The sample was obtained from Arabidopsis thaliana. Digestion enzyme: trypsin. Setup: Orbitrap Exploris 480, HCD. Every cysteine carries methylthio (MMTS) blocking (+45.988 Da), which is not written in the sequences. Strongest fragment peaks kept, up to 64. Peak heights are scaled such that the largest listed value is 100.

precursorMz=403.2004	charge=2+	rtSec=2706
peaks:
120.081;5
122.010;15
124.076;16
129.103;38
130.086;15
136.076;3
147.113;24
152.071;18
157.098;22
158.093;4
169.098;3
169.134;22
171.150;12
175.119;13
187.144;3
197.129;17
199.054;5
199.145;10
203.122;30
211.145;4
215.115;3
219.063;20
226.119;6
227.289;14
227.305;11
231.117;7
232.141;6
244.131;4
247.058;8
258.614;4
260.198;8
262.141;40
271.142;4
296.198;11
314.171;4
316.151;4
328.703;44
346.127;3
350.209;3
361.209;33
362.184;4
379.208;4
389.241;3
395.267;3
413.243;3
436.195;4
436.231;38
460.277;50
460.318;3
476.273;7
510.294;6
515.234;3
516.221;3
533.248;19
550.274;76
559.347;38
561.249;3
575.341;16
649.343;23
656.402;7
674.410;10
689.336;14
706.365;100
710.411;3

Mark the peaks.
y(1) 147.113, y(2) 262.141, y(3) 361.209, y(4) 460.277, y(5) 559.347, y(6) 656.402, y(6)++ 328.703, b(2) 247.058, b(3) 346.127, y(1)-H2O 129.103, y(1)-NH3 130.086, y(2)-H2O 244.131, a(1) 122.010, a(2) 219.063, internal-PVV 296.198, internal-VVD 314.171, internal-PVVV 395.267, internal-VVVD 413.243, internal-PVVVD 510.294

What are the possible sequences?
CPVVVDK
Reliability: 99%

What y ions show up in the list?
y1, y2, y3, y4, y5 and y6.

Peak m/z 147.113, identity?
It is y(1) at m/z 147.113: the last residue (K), charge 1+.

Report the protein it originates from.
At1g75700 (At1g75510, Q9LQZ4), residues 21 to 27; it is shared, with other genes numbering 1.

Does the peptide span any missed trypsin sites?
No, none.